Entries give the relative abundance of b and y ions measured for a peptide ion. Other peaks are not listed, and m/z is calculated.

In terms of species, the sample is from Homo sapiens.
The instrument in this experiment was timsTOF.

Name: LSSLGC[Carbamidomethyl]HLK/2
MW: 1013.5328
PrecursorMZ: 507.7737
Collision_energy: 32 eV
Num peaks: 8
288.155 81 b3+
397.256 30 y3+
557.286 51 y4+
614.308 100 y5+
727.392 44 y6+
755.350 71 b7+
814.424 87 y7+
901.456 89 y8+

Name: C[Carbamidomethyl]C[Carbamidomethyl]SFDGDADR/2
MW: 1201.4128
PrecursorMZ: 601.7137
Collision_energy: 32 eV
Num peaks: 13
321.069 29 b2+
361.183 22 y3+
408.101 21 b3+
476.210 21 y4+
533.231 18 y5+
555.169 3 b4+
648.258 59 y6+
670.196 15 b5+
795.327 34 y7+
882.359 100 y8+
913.281 12 b8+
1028.308 17 b9+
1042.389 29 y9+

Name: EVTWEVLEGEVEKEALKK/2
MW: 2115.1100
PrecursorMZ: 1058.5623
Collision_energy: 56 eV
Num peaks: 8
330.166 89 b3+
516.245 100 b4+
645.288 24 b5+
744.356 73 b6+
857.440 15 b7+
1043.504 43 b9+
1130.642 44 y10+
1259.684 53 y11+

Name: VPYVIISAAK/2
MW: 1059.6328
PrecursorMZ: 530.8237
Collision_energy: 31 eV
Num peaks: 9
289.187 18 y3+
360.192 21 b3+
376.219 22 y4+
459.260 17 b4+
489.303 45 y5+
602.387 100 y6+
701.456 62 y7+
864.519 36 y8+
961.572 34 y9+

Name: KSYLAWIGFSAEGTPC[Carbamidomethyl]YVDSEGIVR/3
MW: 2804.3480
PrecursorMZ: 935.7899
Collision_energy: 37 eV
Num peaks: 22
274.187 23 y2+
563.319 30 b5+
599.282 43 y10++
647.808 97 y11++
660.367 33 y6+
677.346 69 b12++
705.856 60 b13++
749.398 24 b6+
756.380 100 b14++
775.394 36 y7+
862.482 41 b7+
874.463 43 y8+
919.504 47 b8+
1015.988 35 b18++
1037.526 42 y9+
1066.572 16 b9+
1181.538 30 b21++
1197.557 37 y10+
1224.641 26 b11+
1266.591 56 b23++
1294.610 36 y11+
1295.618 19 y23++

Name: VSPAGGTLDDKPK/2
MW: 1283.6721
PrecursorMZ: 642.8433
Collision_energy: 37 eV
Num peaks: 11
284.160 13 b3+
372.261 100 y3+
487.287 19 y4+
570.288 13 b7+
602.314 49 y5+
715.398 43 y6+
816.446 23 y7+
873.468 32 y8+
930.489 28 y9+
1001.526 46 y10+
1098.579 15 y11+

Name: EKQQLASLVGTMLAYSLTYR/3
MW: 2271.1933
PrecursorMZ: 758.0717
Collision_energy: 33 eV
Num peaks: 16
338.182 33 y2+
439.230 39 y3+
514.262 70 b4+
527.798 100 b10++
552.314 84 y4+
578.322 55 b11++
639.346 91 y5+
698.383 42 b6+
735.903 52 b14++
802.409 79 y6+
873.446 38 y7+
898.499 45 b8+
986.531 40 y8+
997.568 66 b9+
1117.571 38 y9+
1275.640 45 y11+